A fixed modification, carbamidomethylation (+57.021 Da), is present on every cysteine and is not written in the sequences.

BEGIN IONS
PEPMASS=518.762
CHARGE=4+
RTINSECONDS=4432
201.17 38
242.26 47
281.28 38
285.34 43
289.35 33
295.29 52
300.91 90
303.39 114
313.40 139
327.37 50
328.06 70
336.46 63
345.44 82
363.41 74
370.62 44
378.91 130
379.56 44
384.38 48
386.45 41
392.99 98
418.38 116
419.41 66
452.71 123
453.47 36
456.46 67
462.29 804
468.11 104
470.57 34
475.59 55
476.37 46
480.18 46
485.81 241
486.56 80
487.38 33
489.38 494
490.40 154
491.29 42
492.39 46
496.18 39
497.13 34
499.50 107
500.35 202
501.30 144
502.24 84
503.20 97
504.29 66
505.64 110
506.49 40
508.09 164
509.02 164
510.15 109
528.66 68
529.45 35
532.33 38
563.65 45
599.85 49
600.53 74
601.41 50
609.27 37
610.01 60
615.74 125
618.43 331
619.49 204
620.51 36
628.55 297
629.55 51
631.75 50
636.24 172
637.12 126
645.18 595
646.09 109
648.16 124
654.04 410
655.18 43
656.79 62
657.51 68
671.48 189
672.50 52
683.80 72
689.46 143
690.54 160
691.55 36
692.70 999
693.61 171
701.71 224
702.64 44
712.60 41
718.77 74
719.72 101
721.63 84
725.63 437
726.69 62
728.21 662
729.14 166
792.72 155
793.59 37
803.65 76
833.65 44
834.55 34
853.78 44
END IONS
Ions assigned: y3 418.38 | y4 489.38 | y5 618.43 | y6 689.46 | y6^2+ 345.44 | y11^2+ 645.18 | y12^2+ 701.71 | y16^3+ 615.74 | y17^3+ 654.04 | b5^2+ 300.91 | b6 671.48 | b7^2+ 392.99 | b11^2+ 628.55 | b12^2+ 692.70 | b13^2+ 728.21 | b14^2+ 792.72 | a2 201.17 | y4 13C 490.40
Possible identities:
#1 LDKENALDRAEQAEAE[Methyl]QK, 0.75
#2 LDKENALDRAEQAEAEQK[Methyl], 0.10
#3 other, 0.15
These differ only in where the modification sits.

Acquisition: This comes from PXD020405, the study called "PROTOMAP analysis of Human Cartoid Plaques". Organism of origin: Homo sapiens. Sample details: material: carotid atherosclerotic plaque tissue; clinical group: carotid atherosclerosis; method: SDS-PAGE in-gel tryptic digest, label-free LC-MS/MS; fraction: gel band 14. Digested with trypsin. Note that fragmentation was by CID. Fragment masses are of low resolution, good to about 0.5 m/z.